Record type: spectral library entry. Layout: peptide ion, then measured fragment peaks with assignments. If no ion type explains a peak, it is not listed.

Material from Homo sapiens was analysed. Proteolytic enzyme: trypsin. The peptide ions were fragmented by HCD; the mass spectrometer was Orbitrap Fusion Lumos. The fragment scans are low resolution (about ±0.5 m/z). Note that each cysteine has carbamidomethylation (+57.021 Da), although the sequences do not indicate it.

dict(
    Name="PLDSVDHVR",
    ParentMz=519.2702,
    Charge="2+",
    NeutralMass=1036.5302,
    peaks=[(110.19, 6, "H immonium"), (175.08, 11, "y1"), (183.16, 81, "a2"), (211.16, 24, "b2"), (274.19, 5, "y2"), (326.16, 20, "b3"), (395.19, 4, "b4-H2O"), (411.26, 32, "y3"), (412.24, 7, "y3 iso1"), (413.16, 7, "b4"), (470.92, 20, "y8^2"), (484.27, 4, "a5"), (510.41, 10, "prec-H2O^2"), (526.22, 18, "y4"), (527.27, 4, "y4 iso1"), (625.34, 10, "y5"), (626.29, 4, "y5 iso1"), (627.21, 4, "b6"), (712.31, 32, "y6"), (713.29, 13, "y6 iso1"), (809.36, 7, "y7-H2O"), (810.29, 7, "y7-NH3"), (827.37, 100, "y7"), (828.36, 41, "y7 iso1"), (940.48, 41, "y8"), (941.41, 18, "y8 iso1")]
)
P(correct): 0.99